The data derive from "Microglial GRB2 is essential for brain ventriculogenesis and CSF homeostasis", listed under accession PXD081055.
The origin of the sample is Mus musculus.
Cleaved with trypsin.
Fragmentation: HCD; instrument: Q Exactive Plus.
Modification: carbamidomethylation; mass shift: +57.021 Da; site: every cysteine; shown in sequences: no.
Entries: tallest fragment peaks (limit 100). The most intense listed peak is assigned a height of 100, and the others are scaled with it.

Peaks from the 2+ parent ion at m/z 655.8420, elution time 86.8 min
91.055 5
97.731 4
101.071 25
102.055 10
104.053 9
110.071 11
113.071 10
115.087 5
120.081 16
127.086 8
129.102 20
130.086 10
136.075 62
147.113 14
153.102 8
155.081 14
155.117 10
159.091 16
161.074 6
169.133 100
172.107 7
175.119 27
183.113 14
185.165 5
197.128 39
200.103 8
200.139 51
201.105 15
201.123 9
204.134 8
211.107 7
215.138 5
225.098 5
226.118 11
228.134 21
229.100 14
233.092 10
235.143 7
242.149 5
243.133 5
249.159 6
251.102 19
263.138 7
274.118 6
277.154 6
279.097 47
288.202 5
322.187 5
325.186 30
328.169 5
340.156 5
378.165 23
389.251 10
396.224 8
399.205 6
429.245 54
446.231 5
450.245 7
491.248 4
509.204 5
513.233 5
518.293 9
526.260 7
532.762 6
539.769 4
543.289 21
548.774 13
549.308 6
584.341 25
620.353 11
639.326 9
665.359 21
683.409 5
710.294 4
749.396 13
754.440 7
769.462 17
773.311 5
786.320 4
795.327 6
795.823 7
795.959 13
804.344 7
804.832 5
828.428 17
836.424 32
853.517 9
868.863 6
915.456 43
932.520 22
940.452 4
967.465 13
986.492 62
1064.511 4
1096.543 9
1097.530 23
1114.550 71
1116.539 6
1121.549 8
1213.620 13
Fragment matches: [(175.12, "y1+ +R"), (288.20, "y2+ +L"), (389.25, "y3+ +T"), (518.29, "y4+ +E"), (665.36, "y5+ +F"), (828.43, "y6+ +Y"), (915.46, "y7+ +S"), (986.49, "y8+ +A"), (1114.55, "y9+ +Q"), (1213.62, "y10+ +V"), (197.13, "b2+ +PV"), (325.19, "b3+ +Q"), (396.22, "b4+ +A"), (1096.54, "y9-H2O+"), (1097.53, "y9-NH3+"), (548.77, "y9-H2O++"), (169.13, "a2+"), (378.17, "int. FET"), (491.25, "int. FETL"), (101.07, "imm(Q)"), (102.06, "imm(E)"), (120.08, "imm(F)"), (136.08, "imm(Y)")]
Rank 1: PVQASYFETLR
ID confidence: 99%
Calculated mass: 1309.6667 Da; Mass error: +2.1 ppm; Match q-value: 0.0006